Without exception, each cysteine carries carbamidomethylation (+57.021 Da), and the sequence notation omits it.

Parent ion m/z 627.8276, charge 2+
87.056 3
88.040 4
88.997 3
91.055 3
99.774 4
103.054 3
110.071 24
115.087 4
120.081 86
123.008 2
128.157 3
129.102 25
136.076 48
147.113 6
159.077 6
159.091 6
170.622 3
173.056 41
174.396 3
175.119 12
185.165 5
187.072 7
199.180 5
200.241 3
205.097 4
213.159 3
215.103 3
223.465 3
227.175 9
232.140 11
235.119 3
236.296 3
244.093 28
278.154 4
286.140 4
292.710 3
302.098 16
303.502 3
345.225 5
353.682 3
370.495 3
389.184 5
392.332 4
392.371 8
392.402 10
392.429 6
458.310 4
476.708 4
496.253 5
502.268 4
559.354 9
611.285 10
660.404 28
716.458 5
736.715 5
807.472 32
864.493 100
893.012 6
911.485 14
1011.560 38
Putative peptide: DGAFGFTTLLGR, 0.99
Elemental formula: C57H87N15O17
Theoretical neutral mass: 1253.6404 Da
Error: +0.2 ppm
Share of listed intensity explained: 58%
Bond coverage: 10 of 11
From protein: Neuropilin (Nrp) and tolloid (Tll)-like (A0A3Q0KQ84)
Position in protein: 231-242
What each peak is:
- 864.493: y8
- 120.081: imm F
- 173.056: b2
- 1011.560: y9
- 807.472: y7
- 660.404: y6
- 244.093: b3
- 175.119: y1
- 232.140: y2
- 559.354: y5
- 227.175: LL internal
- 199.180: LL-CO internal
- 345.225: y3
- 458.310: y4
- 88.040: a1
- 205.097: FG internal

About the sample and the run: The sample originates from Schistosoma mansoni. Sample conditions: material: esophageal fragment; time: adult, 45 days after mouse infection. The protease here was trypsin.